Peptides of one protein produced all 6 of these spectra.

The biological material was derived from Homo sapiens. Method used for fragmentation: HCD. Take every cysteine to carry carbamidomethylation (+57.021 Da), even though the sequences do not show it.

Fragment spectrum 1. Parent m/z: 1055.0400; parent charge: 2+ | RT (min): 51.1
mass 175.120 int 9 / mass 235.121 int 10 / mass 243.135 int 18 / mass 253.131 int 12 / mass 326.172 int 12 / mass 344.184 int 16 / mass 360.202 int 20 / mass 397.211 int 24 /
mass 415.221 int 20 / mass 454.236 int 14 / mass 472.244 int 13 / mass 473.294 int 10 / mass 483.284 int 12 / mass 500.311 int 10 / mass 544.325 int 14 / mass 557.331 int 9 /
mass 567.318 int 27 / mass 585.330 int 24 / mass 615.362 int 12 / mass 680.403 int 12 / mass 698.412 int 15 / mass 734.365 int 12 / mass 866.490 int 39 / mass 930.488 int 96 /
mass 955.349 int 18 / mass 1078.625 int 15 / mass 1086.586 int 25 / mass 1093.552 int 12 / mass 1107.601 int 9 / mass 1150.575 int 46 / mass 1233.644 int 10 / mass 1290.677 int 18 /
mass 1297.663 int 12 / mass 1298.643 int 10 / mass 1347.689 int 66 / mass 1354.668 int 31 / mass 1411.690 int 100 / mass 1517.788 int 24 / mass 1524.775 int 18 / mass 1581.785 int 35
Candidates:
#1 LETALGIGGFGYPAM(ox)AAINAR (good, 90%)
Identified fragments: {"y14": 1411.69, "y9": 930.49, "y14-CH4SO": 1347.69, "y11": 1150.58, "y9-CH4SO": 866.49, "y16": 1581.79, "y13": 1354.67, "b6-H2O": 567.32, "y16-CH4SO": 1517.79, "b6": 585.33, "b4-H2O": 397.21, "b4": 415.22, "y3": 360.20, "b2": 243.14, "y15": 1524.78, "b3": 344.18, "b7": 698.41, "y5": 544.33, "y10": 1093.55, "b7-H2O": 680.40, "y6": 615.36, "b3-H2O": 326.17, "y12-CH4SO": 1233.64, "a6": 557.33, "y1": 175.12}

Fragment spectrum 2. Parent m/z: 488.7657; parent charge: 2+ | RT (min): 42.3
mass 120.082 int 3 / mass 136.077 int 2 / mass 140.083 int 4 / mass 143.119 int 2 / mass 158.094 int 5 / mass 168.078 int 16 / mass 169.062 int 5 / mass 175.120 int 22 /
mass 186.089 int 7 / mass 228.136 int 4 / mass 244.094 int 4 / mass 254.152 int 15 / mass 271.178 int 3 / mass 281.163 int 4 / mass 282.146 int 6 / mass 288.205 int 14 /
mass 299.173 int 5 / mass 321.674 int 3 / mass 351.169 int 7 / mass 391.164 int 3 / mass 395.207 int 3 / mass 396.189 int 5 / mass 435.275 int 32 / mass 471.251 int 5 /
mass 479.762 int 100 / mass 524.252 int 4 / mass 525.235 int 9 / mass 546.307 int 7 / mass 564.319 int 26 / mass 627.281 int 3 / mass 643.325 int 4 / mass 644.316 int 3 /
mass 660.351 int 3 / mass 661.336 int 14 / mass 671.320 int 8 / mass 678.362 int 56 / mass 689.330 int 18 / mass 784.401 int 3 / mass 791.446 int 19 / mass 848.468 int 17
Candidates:
#1 QGINEFLR (firm, 99%)
Identified fragments: {"precursor-H2O++": 479.76, "y5": 678.36, "y3": 435.28, "y4": 564.32, "y1": 175.12, "y6": 791.45, "b6": 689.33, "y7": 848.47, "b2-H2O": 168.08, "y5-NH3": 661.34, "y2": 288.21, "b5-NH3": 525.24, "b6-H2O": 671.32, "b2": 186.09, "y4-H2O": 546.31, "b3-NH3": 282.15, "b2-NH3": 169.06, "b3": 299.17, "b4-NH3": 396.19, "a2": 158.09, "b5-H2O": 524.25, "internal NE": 244.09, "b3-H2O": 281.16, "internal IN": 228.14, "a3": 271.18, "imm. F": 120.08, "b7-H2O": 784.40, "b4-H2O": 395.21, "internal NEF": 391.16, "y5-H2O": 660.35}

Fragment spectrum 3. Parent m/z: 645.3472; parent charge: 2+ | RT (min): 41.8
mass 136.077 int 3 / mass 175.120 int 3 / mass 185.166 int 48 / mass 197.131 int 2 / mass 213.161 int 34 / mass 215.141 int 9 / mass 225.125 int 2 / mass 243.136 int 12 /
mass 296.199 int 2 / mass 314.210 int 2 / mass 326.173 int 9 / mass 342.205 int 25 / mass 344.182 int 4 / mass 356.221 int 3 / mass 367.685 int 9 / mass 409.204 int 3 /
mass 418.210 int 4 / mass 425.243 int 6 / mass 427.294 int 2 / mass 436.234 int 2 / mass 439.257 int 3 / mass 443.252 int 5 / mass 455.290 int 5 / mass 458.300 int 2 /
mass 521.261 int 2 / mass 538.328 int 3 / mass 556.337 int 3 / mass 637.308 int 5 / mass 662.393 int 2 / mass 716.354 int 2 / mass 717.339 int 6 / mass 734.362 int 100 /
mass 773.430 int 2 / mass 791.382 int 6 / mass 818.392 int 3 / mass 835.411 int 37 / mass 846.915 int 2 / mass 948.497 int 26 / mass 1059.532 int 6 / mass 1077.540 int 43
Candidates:
#1 VIELTPSNFNR (firm, 99%)
Identified fragments: {"y6": 734.36, "a2": 185.17, "y9": 1077.54, "y7": 835.41, "b2": 213.16, "y8": 948.50, "b3": 342.21, "internal IE": 243.14, "internal ELT-H2O": 326.17, "y6++": 367.69, "internal LT": 215.14, "y9-H2O": 1059.53, "y6-NH3": 717.34, "b4": 455.29, "y5": 637.31, "internal ELT": 344.18, "y7++": 418.21, "y1": 175.12, "b5": 556.34, "internal IEL": 356.22, "y7-H2O++": 409.20, "b5-H2O": 538.33, "y7-NH3": 818.39, "a4": 427.29, "internal IE-H2O": 225.13, "a3": 314.21, "y3": 436.23, "internal LT-H2O": 197.13, "y6-H2O": 716.35}

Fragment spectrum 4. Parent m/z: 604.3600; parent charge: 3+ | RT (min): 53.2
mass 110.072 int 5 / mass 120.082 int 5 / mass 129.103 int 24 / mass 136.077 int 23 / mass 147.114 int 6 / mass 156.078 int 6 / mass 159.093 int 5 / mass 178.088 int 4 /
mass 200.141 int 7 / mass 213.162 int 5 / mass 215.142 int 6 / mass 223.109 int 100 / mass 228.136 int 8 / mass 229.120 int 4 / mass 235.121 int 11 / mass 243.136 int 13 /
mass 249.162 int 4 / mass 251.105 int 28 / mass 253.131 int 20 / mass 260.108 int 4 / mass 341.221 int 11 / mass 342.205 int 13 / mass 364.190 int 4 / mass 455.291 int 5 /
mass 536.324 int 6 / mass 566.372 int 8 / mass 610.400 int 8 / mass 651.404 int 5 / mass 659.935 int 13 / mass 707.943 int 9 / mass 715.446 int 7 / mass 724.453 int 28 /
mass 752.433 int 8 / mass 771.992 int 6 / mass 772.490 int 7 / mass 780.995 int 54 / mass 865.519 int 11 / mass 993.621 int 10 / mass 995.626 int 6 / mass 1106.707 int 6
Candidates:
#1 SYLEVLLKLADKYKK (firm, 99%)
Identified fragments: {"a2": 223.11, "y13++": 781.00, "y12++": 724.45, "b2": 251.11, "y1-H2O": 129.10, "imm. Y": 136.08, "y11++": 659.94, "internal LE": 243.14, "internal LEV": 342.21, "y7": 865.52, "y8": 993.62, "y4": 566.37, "y6": 752.43, "y10++": 610.40, "y12-H2O++": 715.45, "y13-NH3++": 772.49, "y9": 1106.71, "y13-H2O++": 771.99, "y1": 147.11, "internal LE-CO": 215.14, "internal VL": 213.16, "internal LEVL": 455.29, "internal EV": 229.12, "b3": 364.19}

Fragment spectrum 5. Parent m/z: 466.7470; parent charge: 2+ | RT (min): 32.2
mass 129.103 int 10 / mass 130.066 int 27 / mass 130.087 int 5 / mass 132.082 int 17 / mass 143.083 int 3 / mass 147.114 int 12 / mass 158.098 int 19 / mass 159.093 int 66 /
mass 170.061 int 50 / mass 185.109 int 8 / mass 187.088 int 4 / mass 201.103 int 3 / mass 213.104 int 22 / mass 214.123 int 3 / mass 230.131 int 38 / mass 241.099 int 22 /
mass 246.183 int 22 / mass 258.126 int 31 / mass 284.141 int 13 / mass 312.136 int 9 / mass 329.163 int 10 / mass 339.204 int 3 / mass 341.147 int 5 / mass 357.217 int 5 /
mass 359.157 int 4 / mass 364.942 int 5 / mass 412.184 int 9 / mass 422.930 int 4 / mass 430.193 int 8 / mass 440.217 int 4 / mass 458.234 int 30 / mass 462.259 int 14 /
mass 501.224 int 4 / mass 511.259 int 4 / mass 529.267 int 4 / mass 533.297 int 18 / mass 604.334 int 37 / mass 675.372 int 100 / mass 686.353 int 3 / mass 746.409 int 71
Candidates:
#1 WAAAASEVK (firm, 99%)
Identified fragments: {"y7": 675.37, "y8": 746.41, "imm. W": 159.09, "a2": 230.13, "y6": 604.33, "b2": 258.13, "precursor-NH3++": 458.23, "y2": 246.18, "y5": 533.30, "y4": 462.26, "y1": 147.11, "b3": 329.16, "y1-H2O": 129.10, "y1-NH3": 130.09, "y3-H2O": 357.22, "internal AASE": 359.16, "internal AA": 143.08}

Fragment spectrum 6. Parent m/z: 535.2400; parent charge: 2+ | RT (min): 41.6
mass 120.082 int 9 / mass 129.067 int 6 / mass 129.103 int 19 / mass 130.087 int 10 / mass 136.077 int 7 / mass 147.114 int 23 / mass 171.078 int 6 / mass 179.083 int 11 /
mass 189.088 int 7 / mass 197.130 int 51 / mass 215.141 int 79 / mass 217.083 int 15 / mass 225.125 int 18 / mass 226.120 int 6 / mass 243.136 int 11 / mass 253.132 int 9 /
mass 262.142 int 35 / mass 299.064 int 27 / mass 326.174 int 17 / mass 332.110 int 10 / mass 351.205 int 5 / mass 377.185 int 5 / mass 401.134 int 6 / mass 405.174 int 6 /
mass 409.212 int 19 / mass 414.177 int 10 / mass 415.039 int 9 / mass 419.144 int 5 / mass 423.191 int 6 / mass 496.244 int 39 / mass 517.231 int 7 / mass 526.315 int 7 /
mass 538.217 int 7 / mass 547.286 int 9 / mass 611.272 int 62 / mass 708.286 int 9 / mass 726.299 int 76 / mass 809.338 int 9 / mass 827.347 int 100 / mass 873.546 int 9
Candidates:
#1 ELTDDSFDK (firm, 99%)
Identified fragments: {"y7": 827.35, "a2": 215.14, "y6": 726.30, "y5": 611.27, "y4": 496.24, "y2": 262.14, "y1": 147.11, "y3": 409.21, "y1-H2O": 129.10, "b2-H2O": 225.13, "b3-H2O": 326.17, "internal TD": 217.08, "b2": 243.14, "y7++": 414.18, "y1-NH3": 130.09, "internal TDD": 332.11, "y7-H2O": 809.34, "imm. F": 120.08, "y6-H2O": 708.29, "internal TD-CO": 189.09, "y7-H2O++": 405.17, "internal TDDS": 419.14}

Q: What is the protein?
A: Protein disulfide-isomerase A6 (PDIA6, Q15084).

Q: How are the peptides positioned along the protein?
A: VIELTPSNFNR (27-37), ELTDDSFDK (164-172), WAAAASEVK (200-208), SYLEVLLKLADKYKK (315-329), LETALGIGGFGYPAMAAINAR (345-365), QGINEFLR (379-386).

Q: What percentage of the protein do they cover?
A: Out of 440 residues, 73; that is 17%.